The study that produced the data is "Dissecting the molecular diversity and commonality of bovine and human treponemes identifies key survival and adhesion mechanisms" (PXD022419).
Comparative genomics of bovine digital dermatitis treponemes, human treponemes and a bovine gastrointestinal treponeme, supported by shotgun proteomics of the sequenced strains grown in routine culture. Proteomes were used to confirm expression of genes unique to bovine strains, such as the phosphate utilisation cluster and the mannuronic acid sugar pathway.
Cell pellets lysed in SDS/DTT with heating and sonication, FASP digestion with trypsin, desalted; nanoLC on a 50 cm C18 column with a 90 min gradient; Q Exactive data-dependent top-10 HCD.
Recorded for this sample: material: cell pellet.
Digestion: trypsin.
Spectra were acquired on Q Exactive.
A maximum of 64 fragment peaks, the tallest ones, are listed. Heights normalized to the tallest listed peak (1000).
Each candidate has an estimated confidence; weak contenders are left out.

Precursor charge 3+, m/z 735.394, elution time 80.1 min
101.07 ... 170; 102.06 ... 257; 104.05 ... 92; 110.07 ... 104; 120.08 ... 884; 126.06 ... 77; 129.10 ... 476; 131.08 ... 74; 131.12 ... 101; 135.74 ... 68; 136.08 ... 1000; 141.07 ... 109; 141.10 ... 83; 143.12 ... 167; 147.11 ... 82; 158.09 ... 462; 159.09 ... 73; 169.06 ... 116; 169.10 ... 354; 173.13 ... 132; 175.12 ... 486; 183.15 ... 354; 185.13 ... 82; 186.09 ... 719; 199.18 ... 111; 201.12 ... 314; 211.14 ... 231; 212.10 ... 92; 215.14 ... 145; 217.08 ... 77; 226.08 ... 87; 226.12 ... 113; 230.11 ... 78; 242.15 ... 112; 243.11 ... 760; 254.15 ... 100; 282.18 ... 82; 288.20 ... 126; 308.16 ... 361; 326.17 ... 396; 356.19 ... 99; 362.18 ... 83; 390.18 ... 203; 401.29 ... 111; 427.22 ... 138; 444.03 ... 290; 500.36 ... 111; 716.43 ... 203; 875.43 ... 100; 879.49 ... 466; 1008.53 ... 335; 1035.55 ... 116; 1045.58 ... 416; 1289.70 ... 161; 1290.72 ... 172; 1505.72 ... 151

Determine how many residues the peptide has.
Its length is 20 residues.

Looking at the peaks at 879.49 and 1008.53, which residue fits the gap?
The residue mass of glutamate (E) is 129.04, which matches the gap of 129.04.

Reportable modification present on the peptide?
No, none.

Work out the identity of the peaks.
175.12 = y1 +R, 288.20 = y2 +L, 401.29 = y3 +L, 500.36 = y4 +V, 716.43 = y6 +SE, 879.49 = y7 +Y, 1008.53 = y8 +E, 1289.70 = y11 +PAL, 1045.58 = y19 2+, 186.09 = b2 +NA, 243.11 = b3 +G, 390.18 = b4 +F, 169.06 = b2-NH3, 226.08 = b3-NH3, 158.09 = a2, 362.18 = a4, 141.10 = int. PA-CO, 169.10 = int. PA, 183.15 = int. PI-CO, 185.13 = int. AL, 211.14 = int. PI, 217.08 = int. DT, 282.18 = int. PAL, 326.17 = int. PID, 427.22 = int. PIDT, 102.06 = imm. E, 120.08 = imm. F, 136.08 = imm. Y

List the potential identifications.
NAGFVPIDTPALEYSEVLLR - 99%

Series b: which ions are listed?
b2, b3 and b4.